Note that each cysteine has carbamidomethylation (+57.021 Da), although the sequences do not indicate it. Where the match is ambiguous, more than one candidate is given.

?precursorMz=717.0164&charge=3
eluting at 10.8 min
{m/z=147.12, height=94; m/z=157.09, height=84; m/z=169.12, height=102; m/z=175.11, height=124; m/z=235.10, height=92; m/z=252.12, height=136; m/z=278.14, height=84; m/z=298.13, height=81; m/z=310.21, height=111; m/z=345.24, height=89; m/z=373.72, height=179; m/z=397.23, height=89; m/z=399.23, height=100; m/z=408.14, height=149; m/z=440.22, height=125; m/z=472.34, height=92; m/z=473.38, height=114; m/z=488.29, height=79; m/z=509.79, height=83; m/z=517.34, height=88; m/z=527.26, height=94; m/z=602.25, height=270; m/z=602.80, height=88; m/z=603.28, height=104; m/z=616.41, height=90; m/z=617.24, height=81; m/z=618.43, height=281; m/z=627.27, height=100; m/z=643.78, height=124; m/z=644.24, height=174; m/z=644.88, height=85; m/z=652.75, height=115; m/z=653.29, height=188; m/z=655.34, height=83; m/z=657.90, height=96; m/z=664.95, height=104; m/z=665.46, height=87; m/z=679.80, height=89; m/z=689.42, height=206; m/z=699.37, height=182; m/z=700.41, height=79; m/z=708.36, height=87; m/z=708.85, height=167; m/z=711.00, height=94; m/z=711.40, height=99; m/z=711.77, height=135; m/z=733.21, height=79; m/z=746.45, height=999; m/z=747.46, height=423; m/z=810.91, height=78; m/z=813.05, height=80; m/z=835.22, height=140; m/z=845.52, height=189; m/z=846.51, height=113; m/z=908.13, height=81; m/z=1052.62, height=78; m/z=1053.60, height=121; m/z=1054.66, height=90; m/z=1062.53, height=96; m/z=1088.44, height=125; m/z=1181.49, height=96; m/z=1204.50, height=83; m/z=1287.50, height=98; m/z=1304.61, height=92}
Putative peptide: VGDEKDEDEADTVGATTLRK - 99%
Mods: none; Error: +4.2 ppm; Cleavages seen: 11 of 19; Protein: DNA topoisomerase 1 (Nmar_1322, A9A2H9); Residues: 269-288; Taxon: Nitrosopumilus maritimus; Residues the ladder does not order: V1-G2, D3-K5, E7-A10, T17-R19
Identified fragments:
147.12 → y1
157.09 → b2
345.24 → y6 2+
373.72 → y7 2+
399.23 → y3-NH3
517.34 → y4
602.25 → b11 2+
618.43 → y5
627.27 → b6-NH3
643.78 → b12-H2O 2+
644.24 → b6
652.75 → b12 2+
689.42 → y6
711.00 → precursor-H2O 3+
746.45 → y7
747.46 → y7 isotope
810.91 → y15 2+
845.52 → y8
846.51 → y8 isotope
1088.44 → b10
1304.61 → b12

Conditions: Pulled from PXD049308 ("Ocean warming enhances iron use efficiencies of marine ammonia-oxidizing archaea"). The sample was obtained from Nitrosopumilus maritimus SCM1. Sample details: strain: SCM1; material: whole cells; medium: trace metal clean medium with 1 mM ammonia. For digestion, trypsin was used. Analysis was carried out on Orbitrap Fusion. Low-resolution MS/MS; allow 0.5 m/z on fragment masses.